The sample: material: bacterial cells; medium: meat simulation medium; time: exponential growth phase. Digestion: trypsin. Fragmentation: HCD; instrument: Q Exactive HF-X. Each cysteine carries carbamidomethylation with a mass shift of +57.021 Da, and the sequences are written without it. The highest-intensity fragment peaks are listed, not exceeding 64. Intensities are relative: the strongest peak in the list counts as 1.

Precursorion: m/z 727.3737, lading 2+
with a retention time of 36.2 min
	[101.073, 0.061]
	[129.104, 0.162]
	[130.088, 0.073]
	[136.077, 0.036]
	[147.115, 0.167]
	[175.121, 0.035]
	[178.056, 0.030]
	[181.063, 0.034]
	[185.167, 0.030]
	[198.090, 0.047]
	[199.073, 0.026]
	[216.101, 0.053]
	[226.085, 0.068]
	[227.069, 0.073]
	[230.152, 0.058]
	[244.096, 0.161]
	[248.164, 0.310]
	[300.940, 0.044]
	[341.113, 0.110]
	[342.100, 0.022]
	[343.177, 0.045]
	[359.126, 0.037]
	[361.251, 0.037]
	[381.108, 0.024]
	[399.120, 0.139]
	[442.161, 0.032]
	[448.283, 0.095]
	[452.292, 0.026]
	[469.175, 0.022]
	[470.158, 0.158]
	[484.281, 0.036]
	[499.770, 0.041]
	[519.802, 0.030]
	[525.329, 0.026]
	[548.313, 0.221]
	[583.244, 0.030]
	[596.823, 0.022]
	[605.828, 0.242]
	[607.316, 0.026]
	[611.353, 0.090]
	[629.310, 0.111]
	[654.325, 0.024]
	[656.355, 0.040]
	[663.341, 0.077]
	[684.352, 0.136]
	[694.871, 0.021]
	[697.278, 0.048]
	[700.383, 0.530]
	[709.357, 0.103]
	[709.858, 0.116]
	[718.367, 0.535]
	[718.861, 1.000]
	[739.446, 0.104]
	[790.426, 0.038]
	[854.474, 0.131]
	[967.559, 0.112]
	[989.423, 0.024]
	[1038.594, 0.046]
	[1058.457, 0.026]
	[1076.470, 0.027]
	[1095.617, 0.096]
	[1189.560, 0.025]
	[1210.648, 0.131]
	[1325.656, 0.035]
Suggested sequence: QDN[+0.9840]GALDKYSITK
Assignment confidence: high
Other contenders: -
Calculated mass: 1452.7096 Da | Bond coverage: 12 of 12 | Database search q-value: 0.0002 | Precursor neutral mass: 1452.733 Da | Order taken from the database: none
Fragment matches: 101.073 -> a1, 129.104 -> y1-H2O, 130.088 -> y1-NH3, 136.077 -> imm. Y, 147.115 -> y1, 216.101 -> a2, 226.085 -> b2-H2O, 227.069 -> b2-NH3, 230.152 -> y2-H2O, 244.096 -> b2, 248.164 -> y2, 341.113 -> b3-H2O, 342.100 -> b3-NH3, 359.126 -> b3, 361.251 -> y3, 399.120 -> b4-NH3, 448.283 -> y4, 469.175 -> b5-H2O, 470.158 -> b5-NH3, 484.281 -> y8^2, 519.802 -> y9^2, 548.313 -> y10^2, 583.244 -> b6-NH3, 596.823 -> y11-H2O^2, 605.828 -> y11^2, 611.353 -> y5, 663.341 -> y12^2, 718.367 -> parent-H2O^2, 718.861 -> parent-NH3^2, 739.446 -> y6, 854.474 -> y7, 967.559 -> y8, 1038.594 -> y9, 1076.470 -> b10-NH3, 1095.617 -> y10, 1189.560 -> b11-NH3, 1210.648 -> y11